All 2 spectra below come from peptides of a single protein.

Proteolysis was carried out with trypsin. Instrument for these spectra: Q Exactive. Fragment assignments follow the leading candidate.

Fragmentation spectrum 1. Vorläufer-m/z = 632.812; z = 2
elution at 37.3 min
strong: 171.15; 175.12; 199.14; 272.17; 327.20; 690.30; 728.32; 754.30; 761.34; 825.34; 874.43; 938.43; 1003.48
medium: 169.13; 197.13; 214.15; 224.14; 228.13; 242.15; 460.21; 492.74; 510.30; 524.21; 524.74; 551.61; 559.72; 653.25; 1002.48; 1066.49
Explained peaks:
175.12,y1 +R
524.21,y4 +M[+15.9949]SD
653.25,y5 +E
754.30,y6 +T
825.34,y7 +A
938.43,y8 +L
1066.49,y9 +Q
199.14,b2 +VV
327.20,b3 +Q
460.21,y4-CH4SO
690.30,y6-CH4SO
761.34,y7-CH4SO
874.43,y8-CH4SO
1002.48,y9-CH4SO
524.74,y9-H2O++
171.15,a2
214.15,QL-CO internal
228.13,VQ internal
242.15,QL internal
Best candidate: VVQLATEM[+15.9949]SDR (confidence 99%)

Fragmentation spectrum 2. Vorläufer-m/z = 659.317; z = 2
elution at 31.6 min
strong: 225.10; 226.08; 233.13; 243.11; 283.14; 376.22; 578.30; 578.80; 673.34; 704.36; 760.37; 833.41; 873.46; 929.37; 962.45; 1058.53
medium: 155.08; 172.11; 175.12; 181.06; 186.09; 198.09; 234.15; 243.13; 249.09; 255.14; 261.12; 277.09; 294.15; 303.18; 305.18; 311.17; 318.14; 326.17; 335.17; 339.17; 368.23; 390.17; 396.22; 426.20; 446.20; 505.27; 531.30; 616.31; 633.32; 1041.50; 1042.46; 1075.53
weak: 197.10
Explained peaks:
234.15,y2 +SK
305.18,y3 +A
376.22,y4 +A
505.27,y5 +E
633.32,y6 +Q
704.36,y7 +A
833.41,y8 +E
962.45,y9 +E
1075.53,y10 +L
243.11,b2 +QN
225.10,b2-H2O
226.08,b2-NH3
339.17,b3-NH3
Best candidate: QNLEEAQEAASK (confidence 99%)

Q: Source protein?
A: Mitofilin (THAPSDRAFT_11175, B8LD99, Thalassiosira pseudonana).

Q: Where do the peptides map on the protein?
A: QNLEEAQEAASK (223-234), VVQLATEMSDR (305-315).

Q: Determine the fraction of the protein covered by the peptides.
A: Residues covered: 23; residues in the protein: 648; coverage: 4%.